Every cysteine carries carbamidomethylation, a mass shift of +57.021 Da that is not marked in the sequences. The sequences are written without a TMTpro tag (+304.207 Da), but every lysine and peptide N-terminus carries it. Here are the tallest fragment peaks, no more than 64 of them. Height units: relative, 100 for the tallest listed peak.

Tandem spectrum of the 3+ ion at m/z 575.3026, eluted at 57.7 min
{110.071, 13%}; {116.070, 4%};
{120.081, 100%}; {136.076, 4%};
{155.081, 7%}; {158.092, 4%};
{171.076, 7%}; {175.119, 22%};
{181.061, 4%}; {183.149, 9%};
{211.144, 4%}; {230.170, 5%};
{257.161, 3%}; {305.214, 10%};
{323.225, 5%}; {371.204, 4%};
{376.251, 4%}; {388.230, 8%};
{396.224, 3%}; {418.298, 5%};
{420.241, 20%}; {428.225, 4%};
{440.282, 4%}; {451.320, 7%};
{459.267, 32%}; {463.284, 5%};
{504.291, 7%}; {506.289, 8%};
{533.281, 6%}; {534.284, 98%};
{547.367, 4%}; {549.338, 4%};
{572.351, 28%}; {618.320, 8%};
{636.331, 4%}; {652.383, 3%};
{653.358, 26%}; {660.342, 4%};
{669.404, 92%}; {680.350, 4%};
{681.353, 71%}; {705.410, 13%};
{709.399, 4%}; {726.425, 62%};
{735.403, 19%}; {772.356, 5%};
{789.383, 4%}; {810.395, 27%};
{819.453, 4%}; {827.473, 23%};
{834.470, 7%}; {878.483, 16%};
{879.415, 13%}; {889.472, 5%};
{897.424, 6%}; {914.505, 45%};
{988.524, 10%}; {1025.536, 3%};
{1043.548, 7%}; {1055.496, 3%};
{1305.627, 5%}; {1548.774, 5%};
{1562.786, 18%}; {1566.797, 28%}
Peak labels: y1 = 175.119 | y3 = 388.230 | y4 = 459.267 | y5 = 572.351 | y6 = 669.404 | y7 = 726.425 | y8 = 827.473 | y9 = 914.505 | y10 = 1043.548 | b1 = 420.241 | b2 = 534.284 | b3 = 681.353 | b4 = 810.395 | b5 = 897.424 | b7 = 1055.496 | y1-NH3 = 158.092 | y2-NH3 = 257.161 | y3-NH3 = 371.204 | y6-NH3 = 652.383 | y7-NH3 = 709.399 | y10-H2O = 1025.536 | b5-H2O = 879.415 | a2 = 506.289 | a3 = 653.358 | internal GP = 155.081 | internal PL-CO = 183.149 | internal PL = 211.144 | internal PLAN = 396.224 | imm F = 120.081 | intact tag = 305.214
Potential peptides:
- DNFESTGPLANVR	firm, 99%
Mods: only the fixed ones | Chemical formula: C68[13C]7H119N19[15N]2O25 | Residues whose order the peaks leave open: N11-V12

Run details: The sample comes from Rattus norvegicus. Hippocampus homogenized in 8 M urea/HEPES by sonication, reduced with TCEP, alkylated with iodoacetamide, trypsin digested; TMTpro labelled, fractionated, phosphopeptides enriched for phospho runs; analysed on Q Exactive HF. The sample: material: hippocampus; time: young adult (8 weeks old at start); tmt mix: ethanol gavage and water gavage rats; fraction: 18. Enzymatic digestion was performed using trypsin. Instrument = Q Exactive HF.